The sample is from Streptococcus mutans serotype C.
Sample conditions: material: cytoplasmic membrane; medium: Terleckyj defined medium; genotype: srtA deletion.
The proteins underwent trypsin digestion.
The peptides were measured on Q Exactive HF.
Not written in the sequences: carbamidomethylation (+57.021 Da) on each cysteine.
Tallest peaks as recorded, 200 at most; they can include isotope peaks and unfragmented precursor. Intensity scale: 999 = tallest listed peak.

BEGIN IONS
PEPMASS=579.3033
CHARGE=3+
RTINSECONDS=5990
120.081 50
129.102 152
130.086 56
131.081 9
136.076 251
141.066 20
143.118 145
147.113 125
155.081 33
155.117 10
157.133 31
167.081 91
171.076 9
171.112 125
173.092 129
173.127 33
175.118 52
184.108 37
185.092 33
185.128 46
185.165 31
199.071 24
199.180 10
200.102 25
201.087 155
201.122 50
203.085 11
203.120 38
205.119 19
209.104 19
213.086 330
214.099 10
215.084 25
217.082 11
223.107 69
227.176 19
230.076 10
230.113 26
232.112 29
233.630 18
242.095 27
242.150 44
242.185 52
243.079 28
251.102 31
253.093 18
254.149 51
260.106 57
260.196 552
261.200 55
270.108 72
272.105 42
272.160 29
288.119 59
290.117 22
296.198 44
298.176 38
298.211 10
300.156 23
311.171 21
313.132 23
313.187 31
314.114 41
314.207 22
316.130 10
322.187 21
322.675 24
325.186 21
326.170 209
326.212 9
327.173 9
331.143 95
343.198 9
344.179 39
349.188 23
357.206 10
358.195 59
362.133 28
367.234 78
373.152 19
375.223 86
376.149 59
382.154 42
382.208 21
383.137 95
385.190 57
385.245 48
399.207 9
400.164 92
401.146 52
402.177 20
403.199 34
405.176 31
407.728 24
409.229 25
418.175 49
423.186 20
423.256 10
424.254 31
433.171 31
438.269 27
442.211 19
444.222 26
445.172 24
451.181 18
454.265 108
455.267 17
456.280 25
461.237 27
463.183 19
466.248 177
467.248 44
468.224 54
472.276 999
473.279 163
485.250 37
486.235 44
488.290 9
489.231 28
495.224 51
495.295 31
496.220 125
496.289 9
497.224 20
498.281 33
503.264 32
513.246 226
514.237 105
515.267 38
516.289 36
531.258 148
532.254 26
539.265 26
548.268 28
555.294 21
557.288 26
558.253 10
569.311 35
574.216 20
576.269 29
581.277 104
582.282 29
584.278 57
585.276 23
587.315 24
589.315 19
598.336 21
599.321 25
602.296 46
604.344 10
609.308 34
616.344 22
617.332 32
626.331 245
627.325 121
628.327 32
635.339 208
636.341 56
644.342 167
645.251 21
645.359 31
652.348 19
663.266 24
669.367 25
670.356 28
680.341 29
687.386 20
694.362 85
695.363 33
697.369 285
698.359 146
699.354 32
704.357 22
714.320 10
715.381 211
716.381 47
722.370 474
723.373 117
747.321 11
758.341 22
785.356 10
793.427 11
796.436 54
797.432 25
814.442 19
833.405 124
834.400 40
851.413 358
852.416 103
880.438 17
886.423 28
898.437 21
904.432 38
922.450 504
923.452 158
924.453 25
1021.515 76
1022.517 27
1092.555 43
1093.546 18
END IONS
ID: QMASILAVAESYPDLK
Estimated confidence: confident
Modified residues: none
Theoretical neutral mass: 1734.8862 Da
Intensity explained: 72%
Backbone bonds with an ion: 14 of 15
Protein's organism: Streptococcus mutans
Stretches of unproven order: Q1-M2
Peak annotations: 147.113 [y1+], 260.196 [y2+], 375.223 [y3+], 472.276 [y4+], 635.339 [y5+], 722.370 [y6+], 851.413 [y7+], 922.450 [y8+], 1021.515 [y9+], 1092.555 [y10+], 260.106 [b2+], 331.143 [b3+], 418.175 [b4+], 531.258 [b5+], 644.342 [b6+], 715.381 [b7+], 814.442 [b8+], 129.102 [y1-H2O+], 130.086 [y1-NH3+], 242.185 [y2-H2O+], 358.195 [y3-NH3+], 454.265 [y4-H2O+], 617.332 [y5-H2O+], 704.357 [y6-H2O+], 833.405 [y7-H2O+], 904.432 [y8-H2O+], 242.095 [b2-H2O+], 243.079 [b2-NH3+], 313.132 [b3-H2O+], 314.114 [b3-NH3+], 400.164 [b4-H2O+], 401.146 [b4-NH3+], 513.246 [b5-H2O+], 514.237 [b5-NH3+], 626.331 [b6-H2O+], 697.369 [b7-H2O+], 698.359 [b7-NH3+], 796.436 [b8-H2O+], 232.112 [a2+], 503.264 [a5+], 616.344 [a6+], 687.386 [a7+], 143.118 [int(AV-CO)], 171.112 [int(AV)], 173.092 [int(AE-CO)], 173.127 [int(SI-CO)], 185.092 [int(PD-CO)], 199.071 [int(ES-H2O)], 199.180 [int(IL-CO)], 201.087 [int(AE)], 201.122 [int(SI)], 203.085 [int(MA)], 213.086 [int(PD)], 217.082 [int(ES)], 223.107 [int(SY-CO)], 227.176 [int(IL)], 242.150 [int(AVA)], 251.102 [int(SY)], 254.149 [int(ASI-H2O)], 270.108 [int(AES-H2O)], 272.105 [int(MAS-H2O)], 272.160 [int(ASI)], 288.119 [int(AES)], 290.117 [int(MAS)], 296.198 [int(SIL-H2O)], 298.211 [int(ILA)], 300.156 [int(VAE)], 314.207 [int(SIL)], 326.170 [int(PDL)], 376.149 [int(YPD)], 385.245 [int(ASIL)], 403.199 [int(MASI)], 451.181 [int(AESY)], 463.183 [int(SYPD)], 489.231 [int(YPDL)], 136.076 [immonium Y], 261.200 [y2+ 13C], 327.173 [int(PDL) 13C], 455.267 [y4-H2O+ 13C], 473.279 [y4+ 13C], 636.341 [y5+ 13C], 716.381 [b7+ 13C], 723.373 [y6+ 13C], 797.432 [b8-H2O+ 13C], 852.416 [y7+ 13C], 923.452 [y8+ 13C], 924.453 [y8+ 13C2], 1022.517 [y9+ 13C]
Likely co-fragmented peptide: ALHDNFSIKEGLMTTIHAYTGDQMVLDGPHR, charge 6, m/z 578.79; its peaks: 175.118 [y1+], 185.128 [b2+], 322.187 [b3+], 409.229 [y3+], 466.248 [y4+], 581.277 [y5+], 694.362 [y6+], 785.356 [b7+], 793.427 [y7+], 898.437 [b8+]